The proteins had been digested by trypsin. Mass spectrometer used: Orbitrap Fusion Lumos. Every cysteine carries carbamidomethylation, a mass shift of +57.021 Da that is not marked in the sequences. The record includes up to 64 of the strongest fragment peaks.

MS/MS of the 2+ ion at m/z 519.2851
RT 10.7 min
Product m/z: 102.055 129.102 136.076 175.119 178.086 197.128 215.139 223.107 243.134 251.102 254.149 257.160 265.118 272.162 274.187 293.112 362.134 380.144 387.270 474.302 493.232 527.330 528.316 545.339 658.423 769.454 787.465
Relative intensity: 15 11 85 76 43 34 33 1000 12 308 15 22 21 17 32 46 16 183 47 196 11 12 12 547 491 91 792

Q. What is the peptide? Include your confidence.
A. SYEIASLVR
Assignment confidence: 99%

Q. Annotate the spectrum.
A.
175.119,y1
274.187,y2
387.270,y3
474.302,y4
545.339,y5
658.423,y6
787.465,y7
251.102,b2
380.144,b3
493.232,b4
257.160,y2-NH3
527.330,y5-H2O
528.316,y5-NH3
769.454,y7-H2O
362.134,b3-H2O
223.107,a2
215.139,internal EI-CO
243.134,internal EI
254.149,internal IAS-H2O
265.118,internal YE-CO
272.162,internal IAS
293.112,internal YE
102.055,immonium E
136.076,immonium Y

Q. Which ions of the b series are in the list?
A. b2, b3 and b4.

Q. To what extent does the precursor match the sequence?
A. The calculated m/z equals 519.2849; accordingly, the error equals +0.3 ppm.